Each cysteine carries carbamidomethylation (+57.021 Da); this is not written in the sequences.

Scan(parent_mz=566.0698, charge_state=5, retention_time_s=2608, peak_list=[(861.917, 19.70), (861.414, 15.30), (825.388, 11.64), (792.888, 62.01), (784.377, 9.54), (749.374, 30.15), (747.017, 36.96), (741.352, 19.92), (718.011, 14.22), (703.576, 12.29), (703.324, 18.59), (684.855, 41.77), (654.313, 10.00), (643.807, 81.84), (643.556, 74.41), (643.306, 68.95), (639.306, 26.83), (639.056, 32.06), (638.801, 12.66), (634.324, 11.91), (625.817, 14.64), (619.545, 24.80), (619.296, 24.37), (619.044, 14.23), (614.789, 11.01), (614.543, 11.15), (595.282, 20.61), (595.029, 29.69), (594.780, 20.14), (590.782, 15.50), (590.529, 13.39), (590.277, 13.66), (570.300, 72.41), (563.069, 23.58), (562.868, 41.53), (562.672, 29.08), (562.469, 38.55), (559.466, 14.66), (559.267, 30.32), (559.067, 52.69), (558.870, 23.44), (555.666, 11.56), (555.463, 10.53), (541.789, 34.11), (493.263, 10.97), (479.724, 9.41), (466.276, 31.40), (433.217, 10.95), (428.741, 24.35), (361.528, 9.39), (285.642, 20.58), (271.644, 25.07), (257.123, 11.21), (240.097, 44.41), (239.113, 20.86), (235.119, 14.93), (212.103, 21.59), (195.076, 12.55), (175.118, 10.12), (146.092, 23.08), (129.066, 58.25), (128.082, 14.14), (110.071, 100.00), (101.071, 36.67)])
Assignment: QQPPHSSSQQHSETQGPEFSRPPPR (almost certain, 99%)
Modifications: none; Elemental formula: C119H180N40O41; Calculated mass: 2825.3230 Da; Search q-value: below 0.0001; From protein: Ubiquinone biosynthesis protein COQ9, mitochondrial (Coq9, Q8K1Z0); Location: 52-76; Species: Mus musculus; Measured neutral mass: 2825.313 Da
Ions assigned: immonium H = 110.071, y_10²⁺ = 570.300, y_14²⁺ = 792.888, b_2-NH3 = 240.097, y_12²⁺ = 684.855, prec-H2O⁵⁺ 2nd isotope = 562.868, prec-H2O⁵⁺ = 562.469, y_20³⁺ = 747.017, a_1 = 101.071, y_9²⁺ = 541.789, y_4 = 466.276, y_13²⁺ = 749.374, prec-H2O⁵⁺ isotope = 562.672, y_7²⁺ = 428.741, prec-H2O⁵⁺ 3rd isotope = 563.069, b_2-H2O = 239.113, b_5-H2O²⁺ = 285.642, y_15²⁺ isotope = 861.917, y_15²⁺ = 861.414, internal-PH = 235.119, y_11-NH3²⁺ = 625.817, y_19³⁺ = 718.011, y_11²⁺ = 634.324, b_2 = 257.123, y_8²⁺ = 493.263, b_4-H2O = 433.217, y_1 = 175.118, y_14-NH3²⁺ = 784.377, y_9³⁺ = 361.528

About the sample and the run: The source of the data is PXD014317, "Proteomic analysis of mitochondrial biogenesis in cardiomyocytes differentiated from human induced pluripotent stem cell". Species listed for the study: Homo sapiens and Mus musculus. Recorded for this sample: material: heart; time: adult (90 days); extract: mitochondria-enriched protein extract. The peptides come from proteins digested with trypsin. Spectra were acquired on Q Exactive.